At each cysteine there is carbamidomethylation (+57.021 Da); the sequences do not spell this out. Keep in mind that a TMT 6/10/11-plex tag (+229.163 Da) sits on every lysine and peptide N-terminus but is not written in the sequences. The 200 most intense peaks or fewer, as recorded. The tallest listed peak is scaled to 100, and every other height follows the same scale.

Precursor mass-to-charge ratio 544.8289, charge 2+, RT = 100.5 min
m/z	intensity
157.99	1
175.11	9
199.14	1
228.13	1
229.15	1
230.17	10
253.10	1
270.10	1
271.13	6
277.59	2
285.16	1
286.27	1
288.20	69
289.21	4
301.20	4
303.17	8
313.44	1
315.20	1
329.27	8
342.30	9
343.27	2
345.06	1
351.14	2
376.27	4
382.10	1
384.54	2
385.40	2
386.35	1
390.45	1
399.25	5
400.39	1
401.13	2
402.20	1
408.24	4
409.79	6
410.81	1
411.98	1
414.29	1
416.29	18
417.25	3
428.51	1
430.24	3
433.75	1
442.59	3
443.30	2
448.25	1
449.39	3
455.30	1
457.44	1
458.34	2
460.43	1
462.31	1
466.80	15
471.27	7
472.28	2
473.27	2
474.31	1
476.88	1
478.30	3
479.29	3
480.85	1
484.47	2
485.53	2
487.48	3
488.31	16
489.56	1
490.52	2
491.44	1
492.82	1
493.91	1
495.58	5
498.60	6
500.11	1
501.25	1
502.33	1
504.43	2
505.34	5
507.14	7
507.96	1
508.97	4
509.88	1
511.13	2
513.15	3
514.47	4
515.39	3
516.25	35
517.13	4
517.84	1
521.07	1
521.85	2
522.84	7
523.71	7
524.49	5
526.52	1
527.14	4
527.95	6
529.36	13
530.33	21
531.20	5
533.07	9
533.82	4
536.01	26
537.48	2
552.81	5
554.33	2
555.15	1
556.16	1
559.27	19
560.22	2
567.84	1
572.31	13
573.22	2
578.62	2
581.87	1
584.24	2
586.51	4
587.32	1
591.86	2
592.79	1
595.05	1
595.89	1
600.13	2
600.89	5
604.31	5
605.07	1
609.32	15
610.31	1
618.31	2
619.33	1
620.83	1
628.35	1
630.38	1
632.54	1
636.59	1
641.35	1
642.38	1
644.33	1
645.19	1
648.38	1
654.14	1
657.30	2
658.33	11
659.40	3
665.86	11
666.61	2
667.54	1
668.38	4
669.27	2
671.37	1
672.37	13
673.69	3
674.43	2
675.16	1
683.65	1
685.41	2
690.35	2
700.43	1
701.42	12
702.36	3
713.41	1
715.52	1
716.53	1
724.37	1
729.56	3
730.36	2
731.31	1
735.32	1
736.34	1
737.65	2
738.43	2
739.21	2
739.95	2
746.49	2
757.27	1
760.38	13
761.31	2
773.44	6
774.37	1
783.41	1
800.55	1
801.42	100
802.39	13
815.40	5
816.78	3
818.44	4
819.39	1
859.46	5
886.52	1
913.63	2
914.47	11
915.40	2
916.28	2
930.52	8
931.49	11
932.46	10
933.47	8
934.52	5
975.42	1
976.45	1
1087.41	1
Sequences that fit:
1) VTEIELR [99%]
PTMs: only the fixed ones
Mass error: -0.7 ppm
Share of listed intensity explained: 38%
Bond coverage: 6 of 6
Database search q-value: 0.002
Organism: Mus musculus
Measured neutral mass: 1087.643 Da
Residues the ladder does not order: none
Labelled peaks:
m/z 175.11: y1
m/z 271.13: y2-NH3
m/z 288.20: y2
m/z 301.20: a1
m/z 329.27: b1
m/z 399.25: y3-H2O
m/z 400.39: y3-H2O iso1
m/z 417.25: y3
m/z 430.24: b2
m/z 530.33: y4
m/z 531.20: y4 iso1
m/z 536.01: parent-H2O(2+)
m/z 559.27: b3
m/z 560.22: b3 iso1
m/z 672.37: b4
m/z 760.38: y6
m/z 761.31: y6 iso1
m/z 773.44: a5
m/z 801.42: b5
m/z 802.39: b5 iso1
m/z 914.47: b6
m/z 915.40: b6 iso1

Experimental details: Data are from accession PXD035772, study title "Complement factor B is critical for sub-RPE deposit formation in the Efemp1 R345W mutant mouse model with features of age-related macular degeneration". Organism: Mus musculus. Cleavage enzyme: trypsin. MS instrument: Orbitrap Fusion Lumos | fragmentation: CID. Fragment m/z values are accurate only to about 0.5.